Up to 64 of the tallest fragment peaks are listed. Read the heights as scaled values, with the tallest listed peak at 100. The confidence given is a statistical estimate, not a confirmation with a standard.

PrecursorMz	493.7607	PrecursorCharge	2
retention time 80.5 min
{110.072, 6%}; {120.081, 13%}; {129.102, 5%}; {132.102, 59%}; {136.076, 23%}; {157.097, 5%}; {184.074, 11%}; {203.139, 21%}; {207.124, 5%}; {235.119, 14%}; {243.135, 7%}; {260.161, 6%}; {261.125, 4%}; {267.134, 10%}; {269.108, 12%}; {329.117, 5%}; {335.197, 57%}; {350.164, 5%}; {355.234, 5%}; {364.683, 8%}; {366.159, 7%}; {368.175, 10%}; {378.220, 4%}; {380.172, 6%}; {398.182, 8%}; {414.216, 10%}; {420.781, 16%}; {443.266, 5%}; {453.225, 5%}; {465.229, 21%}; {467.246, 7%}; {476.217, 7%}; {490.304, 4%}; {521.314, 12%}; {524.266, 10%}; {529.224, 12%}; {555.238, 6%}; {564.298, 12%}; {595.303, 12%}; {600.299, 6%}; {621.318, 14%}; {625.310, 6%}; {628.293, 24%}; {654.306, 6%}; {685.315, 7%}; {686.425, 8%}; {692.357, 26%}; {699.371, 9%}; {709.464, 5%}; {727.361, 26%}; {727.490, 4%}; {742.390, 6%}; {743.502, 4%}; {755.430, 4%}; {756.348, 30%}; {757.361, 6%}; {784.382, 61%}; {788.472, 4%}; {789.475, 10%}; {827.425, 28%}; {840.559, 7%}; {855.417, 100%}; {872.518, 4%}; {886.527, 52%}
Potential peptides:
- YPHMVVGAL (near certain)
PTMs: none
Theoretical neutral mass: 985.5055 Da
Backbone bonds with an ion: 7 of 8
Taxon: Homo sapiens
Residues the ladder does not order: Y1-P2
Fragment ions:
{110.072, 6%} (imm H); {120.081, 13%} (unassigned); {129.102, 5%} (unassigned); {132.102, 59%} (y1); {136.076, 23%} (imm Y); {157.097, 5%} (unassigned); {184.074, 11%} (unassigned); {203.139, 21%} (y2); {207.124, 5%} (unassigned); {235.119, 14%} (unassigned); {243.135, 7%} (unassigned); {260.161, 6%} (y3); {261.125, 4%} (b2); {267.134, 10%} (unassigned); {269.108, 12%} (unassigned); {329.117, 5%} (unassigned); {335.197, 57%} (unassigned); {350.164, 5%} (unassigned); {355.234, 5%} (unassigned); {364.683, 8%} (unassigned); {366.159, 7%} (internal PHM); {368.175, 10%} (internal HMV); {378.220, 4%} (unassigned); {380.172, 6%} (b3-H2O); {398.182, 8%} (b3); {414.216, 10%} (unassigned); {420.781, 16%} (unassigned); {443.266, 5%} (unassigned); {453.225, 5%} (unassigned); {465.229, 21%} (internal PHMV); {467.246, 7%} (internal HMVV); {476.217, 7%} (unassigned); {490.304, 4%} (unassigned); {521.314, 12%} (unassigned); {524.266, 10%} (unassigned); {529.224, 12%} (b4); {555.238, 6%} (unassigned); {564.298, 12%} (internal PHMVV); {595.303, 12%} (unassigned); {600.299, 6%} (a5); {621.318, 14%} (internal PHMVVG); {625.310, 6%} (unassigned); {628.293, 24%} (b5); {654.306, 6%} (unassigned); {685.315, 7%} (unassigned); {686.425, 8%} (unassigned); {692.357, 26%} (unassigned); {699.371, 9%} (unassigned); {709.464, 5%} (unassigned); {727.361, 26%} (b6); {727.490, 4%} (unassigned); {742.390, 6%} (unassigned); {743.502, 4%} (unassigned); {755.430, 4%} (unassigned); {756.348, 30%} (unassigned); {757.361, 6%} (unassigned); {784.382, 61%} (b7); {788.472, 4%} (unassigned); {789.475, 10%} (unassigned); {827.425, 28%} (a8); {840.559, 7%} (unassigned); {855.417, 100%} (b8); {872.518, 4%} (unassigned); {886.527, 52%} (unassigned)

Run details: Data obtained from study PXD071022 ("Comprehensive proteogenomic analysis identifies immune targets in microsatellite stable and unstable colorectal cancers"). Species of origin: Homo sapiens. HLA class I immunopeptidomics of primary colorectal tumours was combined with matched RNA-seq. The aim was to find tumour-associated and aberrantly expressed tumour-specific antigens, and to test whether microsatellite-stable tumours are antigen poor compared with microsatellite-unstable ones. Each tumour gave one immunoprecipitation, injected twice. Sample details: material: primary tumor tissue (colon); clinical group: colorectal adenocarcinoma; extract: HLA class I peptides (W6/32 immunoprecipitation). The workflow contained no protease digestion step. Spectra from Orbitrap Ascend.